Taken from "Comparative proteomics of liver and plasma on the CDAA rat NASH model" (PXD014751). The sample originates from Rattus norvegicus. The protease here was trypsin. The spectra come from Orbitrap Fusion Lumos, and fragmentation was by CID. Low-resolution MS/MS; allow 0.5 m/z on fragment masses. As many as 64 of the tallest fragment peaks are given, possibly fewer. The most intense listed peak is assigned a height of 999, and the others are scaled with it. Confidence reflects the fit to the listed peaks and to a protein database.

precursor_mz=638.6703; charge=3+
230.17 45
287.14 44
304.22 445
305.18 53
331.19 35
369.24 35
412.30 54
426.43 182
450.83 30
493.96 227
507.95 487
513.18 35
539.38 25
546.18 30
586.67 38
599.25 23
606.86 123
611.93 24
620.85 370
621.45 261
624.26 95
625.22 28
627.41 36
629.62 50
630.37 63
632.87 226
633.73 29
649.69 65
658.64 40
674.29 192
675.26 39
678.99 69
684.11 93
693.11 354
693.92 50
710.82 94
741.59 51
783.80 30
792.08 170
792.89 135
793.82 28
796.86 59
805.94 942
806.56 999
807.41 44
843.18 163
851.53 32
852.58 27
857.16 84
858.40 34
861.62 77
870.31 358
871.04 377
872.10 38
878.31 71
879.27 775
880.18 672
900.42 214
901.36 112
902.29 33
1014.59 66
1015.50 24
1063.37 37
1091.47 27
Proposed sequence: (tmt)-TYK(tmt)YPEGSPEER (0.99)
Modifications: a TMT 6/10/11-plex tag on the N-terminus and a TMT 6/10/11-plex tag on K3 | Chemical formula: C80[13C]8H134N18[15N]2O27 | Error: -2.4 ppm | Explained intensity: 46% | Cleavages seen: 9 of 11 | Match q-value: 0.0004 | Source protein: Protein-glutamine gamma-glutamyltransferase 2 (Tgm2, Q9WVJ6) | Position in protein: 442-453 | Organism: Rattus norvegicus | Specificity: one end was not made by the enzyme
Fragment ions: 304.22: y2, 674.29: y6, 900.42: y8, 450.83: y8²⁺, 1063.37: y9, 710.82: y10²⁺, 331.19: b1, 851.53: b3, 426.43: b3²⁺, 1014.59: b4, 507.95: b4²⁺, 620.85: b6²⁺, 693.11: b8²⁺, 741.59: b9²⁺, 805.94: b10²⁺, 870.31: b11²⁺, 287.14: y2-NH3, 513.18: y4-NH3, 599.25: y5-H2O, 684.11: b8-H2O²⁺, 632.87: precursor-H2O³⁺, 675.26: y6 iso1, 901.36: y8 iso1, 1015.50: b4 iso1